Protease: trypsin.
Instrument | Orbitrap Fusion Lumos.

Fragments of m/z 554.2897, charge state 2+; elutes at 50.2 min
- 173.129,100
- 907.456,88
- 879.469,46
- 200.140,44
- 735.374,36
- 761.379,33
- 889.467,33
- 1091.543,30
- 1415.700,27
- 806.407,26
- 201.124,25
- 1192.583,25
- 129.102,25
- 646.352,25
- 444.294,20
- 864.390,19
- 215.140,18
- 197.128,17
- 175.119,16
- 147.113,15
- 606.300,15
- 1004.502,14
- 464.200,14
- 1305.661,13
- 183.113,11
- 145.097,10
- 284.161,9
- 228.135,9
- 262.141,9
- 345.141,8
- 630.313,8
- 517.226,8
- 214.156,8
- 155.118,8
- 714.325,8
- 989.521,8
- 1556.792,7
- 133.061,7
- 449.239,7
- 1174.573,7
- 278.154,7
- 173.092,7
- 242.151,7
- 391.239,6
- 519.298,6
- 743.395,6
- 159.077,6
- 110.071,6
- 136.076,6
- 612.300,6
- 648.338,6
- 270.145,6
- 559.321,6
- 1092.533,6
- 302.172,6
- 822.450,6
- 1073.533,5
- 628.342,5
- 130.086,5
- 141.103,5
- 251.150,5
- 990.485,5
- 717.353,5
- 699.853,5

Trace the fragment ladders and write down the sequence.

In neutral form, the 2+ precursor at m/z 554.2897 has a mass of 1106.565 Da.

y series | from C-terminus | start H2O + H+ (19.018):
y1 147.113: +128.095 = K
y2 278.154: +131.041 = M
y3 391.239: +113.085 = L/I
y4 519.298: +128.059 = Q
y5 648.338: +129.040 = E
y6 735.374: +87.036 = S
y7 806.407: +71.033 = A
y8 907.456: +101.049 = T
How far from the last y ion to MH+? 200.12 = a gap (could be L/I + S, or T + V, in either order)

b series (read from the N-terminus; start 1.007, a proton):
b2 201.124: +200.117 = a gap (could be L/I + S, or T + V, in either order)
b3 302.172: +101.048 = T

Partial sequence: [200.117]TASEQLMK. Leu and Ile weigh the same, so both are written L.

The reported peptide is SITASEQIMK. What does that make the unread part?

The gap of 200.117 is SI, calculated 200.116.
Calculated mass 1106.564 Da; observed 1106.565 Da.

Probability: 99%
Ion assignments:
y1-H2O	129.102
y1-NH3	130.086
y1	147.113
a2	173.129
b2-H2O	183.113
b2	201.124
y2	278.154
b3-H2O	284.161
b3	302.172
internal SEQ	345.141
y3	391.239
y4	519.298
y5	648.338
y6	735.374
y7	806.407
y8	907.456